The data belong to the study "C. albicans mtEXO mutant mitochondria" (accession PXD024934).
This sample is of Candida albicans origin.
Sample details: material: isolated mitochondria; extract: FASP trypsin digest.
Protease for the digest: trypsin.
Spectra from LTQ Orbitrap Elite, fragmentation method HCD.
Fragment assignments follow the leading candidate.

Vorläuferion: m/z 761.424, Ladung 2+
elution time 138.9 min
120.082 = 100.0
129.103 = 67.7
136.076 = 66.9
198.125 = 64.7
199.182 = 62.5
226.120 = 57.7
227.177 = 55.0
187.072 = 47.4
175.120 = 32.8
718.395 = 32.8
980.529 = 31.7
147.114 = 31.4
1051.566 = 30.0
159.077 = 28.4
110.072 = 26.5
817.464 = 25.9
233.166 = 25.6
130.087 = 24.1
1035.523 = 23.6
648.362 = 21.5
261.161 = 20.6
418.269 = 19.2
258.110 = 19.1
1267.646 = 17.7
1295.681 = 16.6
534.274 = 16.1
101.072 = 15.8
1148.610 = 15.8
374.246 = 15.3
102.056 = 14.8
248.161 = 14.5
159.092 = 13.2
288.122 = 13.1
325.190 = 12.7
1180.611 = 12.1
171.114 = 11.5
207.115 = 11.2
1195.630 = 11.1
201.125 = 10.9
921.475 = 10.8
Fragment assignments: 147.114 [y1]; 248.161 [y2]; 418.269 [y4]; 648.362 [y6]; 921.475 [y8]; 1035.523 [y9]; 1148.610 [y10]; 1295.681 [y11]; 227.177 [b2]; 374.246 [b3]; 129.103 [y1-H2O]; 130.087 [y1-NH3]; 199.182 [a2]; 288.122 [internal-TEG]; 102.056 [E immonium]; 120.082 [F immonium]
Call: ILFLNC[Carbamidomethyl]ITEGITK, 0.99
Modifications: carbamidomethylation on C6
Monoisotopic mass: 1520.8273 Da
Share of listed intensity explained: 44%
Bond coverage: 8 of 12
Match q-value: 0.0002
Protein match: RNA polymerase-associated protein CTR9 (CTR9, A0A1D8PQM5)
Position in protein: 602-614
Species: Candida albicans
Observed mass: 1520.833 Da